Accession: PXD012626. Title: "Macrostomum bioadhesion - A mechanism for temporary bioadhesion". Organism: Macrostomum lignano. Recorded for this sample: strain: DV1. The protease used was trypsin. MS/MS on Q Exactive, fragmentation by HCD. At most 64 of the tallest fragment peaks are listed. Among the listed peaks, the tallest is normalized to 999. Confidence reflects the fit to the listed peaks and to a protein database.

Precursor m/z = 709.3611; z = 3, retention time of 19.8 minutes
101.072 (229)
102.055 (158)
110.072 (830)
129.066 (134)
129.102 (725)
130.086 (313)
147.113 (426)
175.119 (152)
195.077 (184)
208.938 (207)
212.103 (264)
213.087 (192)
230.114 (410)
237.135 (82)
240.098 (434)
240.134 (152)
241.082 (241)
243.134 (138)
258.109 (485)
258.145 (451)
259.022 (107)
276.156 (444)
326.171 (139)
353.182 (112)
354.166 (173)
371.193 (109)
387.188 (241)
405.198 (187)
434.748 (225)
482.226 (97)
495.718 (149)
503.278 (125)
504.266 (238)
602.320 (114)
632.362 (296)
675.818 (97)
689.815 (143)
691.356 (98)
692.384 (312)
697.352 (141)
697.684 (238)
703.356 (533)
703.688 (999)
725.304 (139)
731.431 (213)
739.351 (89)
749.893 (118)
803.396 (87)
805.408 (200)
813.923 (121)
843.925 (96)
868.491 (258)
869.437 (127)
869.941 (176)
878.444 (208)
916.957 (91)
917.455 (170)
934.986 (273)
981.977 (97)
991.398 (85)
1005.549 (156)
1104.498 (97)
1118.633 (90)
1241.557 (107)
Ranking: {"QEIEQDHQLHHVKVEEK": "high"}
Modified residues: none
Elemental formula: C91H144N28O31
Matched intensity: 83%
Cleavages seen: 14 of 16
Protein match: Thymosin beta (BOX15_Mlig018236g1, A0A267EH22)
Organism: Macrostomum lignano
Precursor neutral mass: 2125.061 Da
What each peak is: y1 (147.113), y2 (276.156), y3 (405.198), y4 (504.266), y5 (632.362), y6 (731.431), y7 (868.491), y7++ (434.748), y8 (1005.549), y8++ (503.278), y9 (1118.633), y11++ (692.384), y12++ (749.893), y13++ (813.923), y14++ (878.444), y15++ (934.986), b2 (258.109), b3 (371.193), y1-H2O (129.102), y1-NH3 (130.086), y2-H2O (258.145), y3-H2O (387.188), y13-NH3++ (805.408), y14-H2O++ (869.437), b2-H2O (240.098), b2-NH3 (241.082), b3-H2O (353.182), b3-NH3 (354.166), b4-H2O (482.226), b6-H2O (725.304), b8-H2O++ (495.718), b9-NH3 (1104.498), b10-NH3 (1241.557), b11-NH3++ (689.815), b12-NH3++ (739.351), b13-NH3++ (803.396), b15-H2O++ (916.957), b15-NH3++ (917.455), b16-NH3++ (981.977), a1 (101.072), a2 (230.114), precursor-H2O+++ (703.356), precursor-NH3+++ (703.688), HV internal (237.135), EI internal (243.134), E immonium (102.055), H immonium (110.072), y14-H2O++ isotope (869.941)